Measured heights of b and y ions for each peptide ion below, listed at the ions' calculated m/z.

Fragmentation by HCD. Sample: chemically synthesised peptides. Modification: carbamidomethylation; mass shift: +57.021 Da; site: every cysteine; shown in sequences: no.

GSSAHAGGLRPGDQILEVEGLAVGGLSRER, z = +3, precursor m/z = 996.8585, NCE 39
175.119	100	y1
304.162	16	y2
387.714	12	y7²⁺
437.249	11	y8²⁺
440.189	77	b5
472.767	19	y9²⁺
511.226	53	b6
529.309	11	y10²⁺
557.820	65	y11²⁺
568.247	15	b7
582.281	38	b13²⁺
622.341	10	y12²⁺
646.311	90	b14²⁺
671.875	32	y13²⁺
702.853	43	b15²⁺
717.400	25	y6
738.353	14	b9
759.395	48	b16²⁺
774.422	51	y7
823.916	60	b17²⁺
894.454	29	b10
913.510	45	y17²⁺
944.527	34	y9
966.482	25	b20²⁺
1048.061	17	y20²⁺
1048.528	21	b12
1114.633	29	y11
1136.588	17	b24²⁺
1163.555	66	b13
1243.675	31	y12
1275.193	16	y25²⁺
1291.614	19	b14
1343.723	15	y26²⁺

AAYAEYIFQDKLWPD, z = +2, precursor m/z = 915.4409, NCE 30
143.081	1	b2
231.098	100	y2
306.145	13	b3
377.182	6	b4
417.177	8	y3
506.225	9	b5
530.261	1	y4
658.356	2	y5
669.288	10	b6
773.383	2	y6
782.372	7	b7
800.396	1	b13²⁺
901.441	1	y7
929.440	3	b8
1048.510	4	y8
1057.499	1	b9
1161.594	1	y9
1172.526	1	b10
1300.621	2	b11
1324.657	1	y10
1413.705	10	b12
1453.700	1	y11
1599.784	4	b13

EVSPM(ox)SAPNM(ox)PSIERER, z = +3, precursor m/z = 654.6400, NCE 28
175.119	6	y1
229.118	18	b2
230.635	2	y3²⁺
316.150	7	b3
443.741	5	y7²⁺
574.280	3	y9²⁺
622.806	100	y10²⁺
658.325	31	y11²⁺
701.841	86	y12²⁺
775.359	31	y13²⁺
815.360	4	b8
823.885	80	y14²⁺
867.401	45	y15²⁺
886.474	1	y7